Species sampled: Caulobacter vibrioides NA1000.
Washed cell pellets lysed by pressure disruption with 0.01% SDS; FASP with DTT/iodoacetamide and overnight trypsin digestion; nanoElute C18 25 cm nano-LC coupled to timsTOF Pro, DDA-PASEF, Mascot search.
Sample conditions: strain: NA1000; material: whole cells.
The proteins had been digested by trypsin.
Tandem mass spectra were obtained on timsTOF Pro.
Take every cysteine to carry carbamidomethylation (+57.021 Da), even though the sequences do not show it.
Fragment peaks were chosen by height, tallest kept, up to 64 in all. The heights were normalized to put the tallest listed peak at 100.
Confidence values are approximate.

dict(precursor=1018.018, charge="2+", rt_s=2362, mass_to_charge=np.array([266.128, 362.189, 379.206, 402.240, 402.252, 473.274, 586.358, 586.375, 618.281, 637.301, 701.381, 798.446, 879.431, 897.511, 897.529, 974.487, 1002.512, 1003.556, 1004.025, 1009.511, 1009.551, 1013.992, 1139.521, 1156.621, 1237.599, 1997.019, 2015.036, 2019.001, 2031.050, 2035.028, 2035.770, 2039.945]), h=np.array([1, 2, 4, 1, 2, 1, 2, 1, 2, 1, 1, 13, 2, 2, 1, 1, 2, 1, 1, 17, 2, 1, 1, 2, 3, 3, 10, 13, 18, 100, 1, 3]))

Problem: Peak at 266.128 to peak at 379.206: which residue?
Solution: The residue mass of leucine or isoleucine (L/I) is 113.084, which matches the gap of 113.078.

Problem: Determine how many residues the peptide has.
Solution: Peptide length = 18 residues.

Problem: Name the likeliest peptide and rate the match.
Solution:
1) QHIEEIECVVPDLAGVAR | almost certain

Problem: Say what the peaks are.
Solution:
m/z 402.252: y4
m/z 473.274: y5
m/z 586.375: y6
m/z 701.381: y7
m/z 798.446: y8
m/z 897.511: y9
m/z 1156.621: y11
m/z 266.128: b2
m/z 379.206: b3
m/z 637.301: b5
m/z 879.431: b7
m/z 1237.599: b10
m/z 362.189: b3-NH3
m/z 1009.511: prec-NH3^2+

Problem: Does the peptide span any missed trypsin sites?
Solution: No site was missed.

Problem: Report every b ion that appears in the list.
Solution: b2, b3, b5, b7 and b10.